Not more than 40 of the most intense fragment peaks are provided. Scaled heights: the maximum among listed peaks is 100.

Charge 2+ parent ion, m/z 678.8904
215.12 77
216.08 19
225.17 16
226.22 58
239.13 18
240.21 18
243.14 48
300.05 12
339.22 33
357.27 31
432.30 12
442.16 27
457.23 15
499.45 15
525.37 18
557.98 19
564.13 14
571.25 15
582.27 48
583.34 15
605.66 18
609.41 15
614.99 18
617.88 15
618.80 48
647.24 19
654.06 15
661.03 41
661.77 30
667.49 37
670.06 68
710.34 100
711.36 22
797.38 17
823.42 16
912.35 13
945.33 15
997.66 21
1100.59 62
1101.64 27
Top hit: KQGGYIPGVRPGK
Conf.: 0.99
Modifications: none
Molecular formula: C61H101N19O16
Monoisotopic mass: 1355.7674 Da
Bonds covered: 5 of 12
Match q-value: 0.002
Protein: Protein translocase subunit SecY (secY, P16336)
Species: Bacillus subtilis
Measured neutral mass: 1355.766 Da
Stretches of unproven order: G3-Y5, P7-V9, R10-K13
Fragment ions: {"239.13": "b2-18", "457.23": "y4", "614.99": "y12(2+)", "647.24": "b6", "670.06": "prec-18(2+)", "710.34": "y7", "711.36": "y7 iso1", "823.42": "y8", "1100.59": "y11", "1101.64": "y11 iso1"}

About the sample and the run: Species: Bacillus subtilis subsp. subtilis NCIB 3610 = ATCC 6051 = DSM 10. Conditions of this sample: strain: NCIB 3610; material: pellicle biofilm cells; time: 28 h. Protease used: trypsin. Fragmentation method: HCD. Fragment m/z values are accurate only to about 0.5.